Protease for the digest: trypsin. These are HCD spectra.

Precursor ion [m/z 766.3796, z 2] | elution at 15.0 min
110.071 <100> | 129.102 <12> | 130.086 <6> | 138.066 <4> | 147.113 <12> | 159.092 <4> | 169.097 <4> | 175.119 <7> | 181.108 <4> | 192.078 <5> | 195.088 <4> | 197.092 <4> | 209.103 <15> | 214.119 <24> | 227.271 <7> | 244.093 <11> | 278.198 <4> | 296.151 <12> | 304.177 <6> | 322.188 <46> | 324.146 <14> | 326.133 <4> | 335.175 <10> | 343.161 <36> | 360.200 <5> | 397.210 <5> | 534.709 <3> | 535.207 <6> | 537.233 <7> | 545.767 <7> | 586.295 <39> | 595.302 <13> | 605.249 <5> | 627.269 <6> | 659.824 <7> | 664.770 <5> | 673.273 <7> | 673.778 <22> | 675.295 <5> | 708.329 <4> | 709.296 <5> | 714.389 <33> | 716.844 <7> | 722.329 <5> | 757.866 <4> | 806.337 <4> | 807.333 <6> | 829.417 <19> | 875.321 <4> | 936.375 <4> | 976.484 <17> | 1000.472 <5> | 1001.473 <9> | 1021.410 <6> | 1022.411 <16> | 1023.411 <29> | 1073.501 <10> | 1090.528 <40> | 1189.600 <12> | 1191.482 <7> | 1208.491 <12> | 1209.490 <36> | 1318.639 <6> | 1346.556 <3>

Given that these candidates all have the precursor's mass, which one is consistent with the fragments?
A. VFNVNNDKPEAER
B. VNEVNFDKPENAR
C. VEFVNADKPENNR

B fits best. Ion types: b and y; matched: 3 for A, 15 for B and 2 for C.

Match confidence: 0.99
Peak assignments:
175.119: y1
360.200: y3
586.295: y5
714.389: y6
829.417: y7
976.484: y8
1090.528: y9
545.767: y9^2
1189.600: y10
595.302: y10^2
1318.639: y11
659.824: y11^2
716.844: y12^2
214.119: b2
343.161: b3
1073.501: y9-NH3
708.329: y12-NH3^2
197.092: b2-NH3
326.133: b3-NH3
757.866: precursor-NH3^2